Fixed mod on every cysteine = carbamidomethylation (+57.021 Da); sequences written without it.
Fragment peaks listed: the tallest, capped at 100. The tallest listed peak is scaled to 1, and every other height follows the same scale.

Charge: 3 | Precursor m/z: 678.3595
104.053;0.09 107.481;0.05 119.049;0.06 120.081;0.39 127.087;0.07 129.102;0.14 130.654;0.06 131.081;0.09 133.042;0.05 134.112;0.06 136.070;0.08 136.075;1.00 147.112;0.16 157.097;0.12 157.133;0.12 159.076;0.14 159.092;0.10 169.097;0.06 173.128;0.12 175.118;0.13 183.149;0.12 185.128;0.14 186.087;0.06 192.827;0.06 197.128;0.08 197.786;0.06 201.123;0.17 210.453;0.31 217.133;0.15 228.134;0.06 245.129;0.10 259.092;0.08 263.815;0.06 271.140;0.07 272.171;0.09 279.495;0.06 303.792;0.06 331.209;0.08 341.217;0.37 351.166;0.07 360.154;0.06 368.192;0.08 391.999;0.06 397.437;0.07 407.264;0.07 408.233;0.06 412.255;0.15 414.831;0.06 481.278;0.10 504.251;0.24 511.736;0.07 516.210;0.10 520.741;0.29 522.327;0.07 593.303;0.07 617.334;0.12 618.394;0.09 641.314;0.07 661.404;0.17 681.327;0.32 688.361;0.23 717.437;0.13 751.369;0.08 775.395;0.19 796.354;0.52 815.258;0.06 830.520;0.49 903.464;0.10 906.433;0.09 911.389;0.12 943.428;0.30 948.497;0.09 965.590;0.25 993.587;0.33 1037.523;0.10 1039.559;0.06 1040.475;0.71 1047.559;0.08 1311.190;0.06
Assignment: GPPRPVILYPFDGSFTNR
Confidence: high
Close rivals: -
Monoisotopic mass: 2032.0530 Da | Error: +1.8 ppm | Matched intensity: 47% | From protein: Uncharacterized protein LOC116289639 (LOC116289639, A0A6P8HA47) | Residues: 3393-3410 | Order not shown by the fragments: G1-R4, P5-I7, G13-N17
Fragment ions: 120.08 immonium F, 127.09 a2, 136.08 immonium Y, 175.12 y1, 197.13 internal-PV, 217.13 internal-PF-CO, 245.13 internal-PF, 360.15 internal-PFD, 408.23 b4, 511.74 y9-H2O++, 520.74 y9++, 681.33 y6, 717.44 b7, 796.35 y7, 830.52 b8, 943.43 y8, 965.59 a9, 993.59 b9, 1040.48 y9

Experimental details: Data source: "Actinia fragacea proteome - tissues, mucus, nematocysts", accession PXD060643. The sample derives from Actinia fragacea. The protease here was trypsin. These spectra were measured on Q Exactive HF.